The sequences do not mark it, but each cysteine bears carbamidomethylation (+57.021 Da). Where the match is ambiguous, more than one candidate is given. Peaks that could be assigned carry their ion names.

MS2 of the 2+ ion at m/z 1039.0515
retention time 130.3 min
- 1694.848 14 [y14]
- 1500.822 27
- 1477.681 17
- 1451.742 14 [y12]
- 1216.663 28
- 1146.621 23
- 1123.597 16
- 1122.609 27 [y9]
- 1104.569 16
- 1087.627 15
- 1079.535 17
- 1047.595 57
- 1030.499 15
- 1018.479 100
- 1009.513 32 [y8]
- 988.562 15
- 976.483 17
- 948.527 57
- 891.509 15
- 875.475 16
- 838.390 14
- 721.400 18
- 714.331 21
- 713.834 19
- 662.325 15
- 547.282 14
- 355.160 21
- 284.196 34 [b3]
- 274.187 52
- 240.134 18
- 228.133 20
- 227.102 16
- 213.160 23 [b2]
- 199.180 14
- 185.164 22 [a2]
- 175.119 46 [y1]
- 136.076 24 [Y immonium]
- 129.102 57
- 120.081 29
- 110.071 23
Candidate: VIAVDQSEILYQAMDIIR 90%
Modifications: none
Formula: C92H153N23O29S
Monoisotopic mass: 2076.0925 Da
Explained intensity: 23%
Cleavages seen: 7 of 17
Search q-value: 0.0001
Precursor neutral mass: 2076.088 Da

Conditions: In terms of species, the sample is from Mus musculus. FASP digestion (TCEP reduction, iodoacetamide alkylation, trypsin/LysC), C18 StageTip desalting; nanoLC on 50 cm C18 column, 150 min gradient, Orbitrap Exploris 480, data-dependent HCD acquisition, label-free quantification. The enzyme used for digestion was trypsin. Instrument: Orbitrap Exploris 480, HCD.